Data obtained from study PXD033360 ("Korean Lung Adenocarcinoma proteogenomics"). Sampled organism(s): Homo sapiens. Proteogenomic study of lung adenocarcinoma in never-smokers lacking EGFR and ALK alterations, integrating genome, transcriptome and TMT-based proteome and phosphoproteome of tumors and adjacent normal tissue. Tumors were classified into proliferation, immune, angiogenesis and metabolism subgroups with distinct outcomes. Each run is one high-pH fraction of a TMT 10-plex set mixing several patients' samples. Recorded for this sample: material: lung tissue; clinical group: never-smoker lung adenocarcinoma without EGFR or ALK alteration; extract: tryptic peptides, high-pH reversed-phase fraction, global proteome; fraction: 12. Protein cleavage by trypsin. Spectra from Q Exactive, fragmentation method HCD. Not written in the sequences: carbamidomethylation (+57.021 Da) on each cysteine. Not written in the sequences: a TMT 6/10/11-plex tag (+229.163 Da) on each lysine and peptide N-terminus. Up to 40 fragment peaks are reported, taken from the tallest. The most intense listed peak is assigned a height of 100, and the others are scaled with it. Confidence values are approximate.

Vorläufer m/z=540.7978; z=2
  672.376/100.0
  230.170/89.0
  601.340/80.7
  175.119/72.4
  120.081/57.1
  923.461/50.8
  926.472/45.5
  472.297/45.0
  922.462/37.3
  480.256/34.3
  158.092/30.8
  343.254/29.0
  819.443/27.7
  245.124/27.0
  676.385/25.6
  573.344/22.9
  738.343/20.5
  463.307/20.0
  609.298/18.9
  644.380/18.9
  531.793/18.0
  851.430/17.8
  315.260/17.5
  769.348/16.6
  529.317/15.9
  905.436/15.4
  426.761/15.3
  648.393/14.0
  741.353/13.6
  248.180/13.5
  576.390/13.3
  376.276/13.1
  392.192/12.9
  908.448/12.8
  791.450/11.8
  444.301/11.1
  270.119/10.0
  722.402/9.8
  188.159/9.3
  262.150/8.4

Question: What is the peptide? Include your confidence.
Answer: LEEAFSR [0.99]

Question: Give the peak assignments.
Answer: 672.376 = b4 | 230.170 = intact tag | 601.340 = b3 | 175.119 = y1 | 120.081 = imm F | 472.297 = b2 | 480.256 = y4 | 158.092 = y1-NH3 | 343.254 = b1 | 819.443 = b5 | 245.124 = y2-NH3 | 573.344 = a3 | 738.343 = y6 | 609.298 = y5 | 644.380 = a4 | 531.793 = precursor-H2O++ | 315.260 = a1 | 392.192 = y3-NH3 | 791.450 = a5 | 444.301 = a2 | 262.150 = y2

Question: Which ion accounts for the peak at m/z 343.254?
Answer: m/z 343.254 = b1; the first residue (L), charge 1+.

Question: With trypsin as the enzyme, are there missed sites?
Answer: No missed cleavages.